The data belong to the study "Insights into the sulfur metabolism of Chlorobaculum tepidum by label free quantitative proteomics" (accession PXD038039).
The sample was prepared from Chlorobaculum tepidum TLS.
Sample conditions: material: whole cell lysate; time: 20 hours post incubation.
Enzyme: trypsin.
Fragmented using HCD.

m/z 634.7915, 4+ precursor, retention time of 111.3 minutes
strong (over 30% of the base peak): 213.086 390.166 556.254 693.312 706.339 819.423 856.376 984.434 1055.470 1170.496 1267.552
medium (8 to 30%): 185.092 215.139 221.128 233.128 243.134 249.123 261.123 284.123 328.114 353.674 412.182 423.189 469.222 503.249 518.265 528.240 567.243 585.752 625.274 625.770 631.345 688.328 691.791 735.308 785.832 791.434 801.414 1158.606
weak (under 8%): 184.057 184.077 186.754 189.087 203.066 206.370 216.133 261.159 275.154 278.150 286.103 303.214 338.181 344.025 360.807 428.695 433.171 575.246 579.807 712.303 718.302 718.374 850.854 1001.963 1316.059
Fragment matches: 338.181 y2, 469.222 y3, 556.254 y4, 693.312 y5, 856.376 y6, 428.695 y6++, 984.434 y7, 1055.470 y8, 528.240 y8++, 1170.496 y9, 585.752 y9++, 1267.552 y10, 423.189 y10+++, 691.791 y11++, 735.308 y12++, 785.832 y13++, 189.087 b2, 706.339 b6, 353.674 b6++, 819.423 b7, 625.274 y10-H2O++, 625.770 y10-NH3++, 850.854 y14-NH3++, 688.328 b6-H2O, 801.414 b7-H2O, 791.434 a7, 185.092 internal-DP-CO, 203.066 internal-SD, 213.086 internal-DP, 215.139 internal-EI-CO, 216.133 internal-SK, 221.128 internal-FT-CO, 233.128 internal-PY-CO, 243.134 internal-EI, 249.123 internal-FT, 261.123 internal-PY, 261.159 internal-IF, 284.123 internal-PDA, 328.114 internal-DPD, 390.166 internal-PYE, 412.182 internal-PDAQ, 503.249 internal-PYEI, 575.246 internal-PDAQY, 712.303 internal-PDAQYH
Assignment: TSKPYEIFTSDPDAQYHSMYR
Estimated confidence: near certain, 99%
PTMs: none
Theoretical neutral mass: 2535.1376 Da
Precursor mass error: -0.3 ppm
Matched intensity: 87%
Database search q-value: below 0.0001
Source protein: 3-isopropylmalate dehydratase, large subunit, putative (CT0614, Q8KER8)
Neutral mass: 2535.137 Da
Residues the ladder does not order: T1-S2, K3-E6, Y20-R21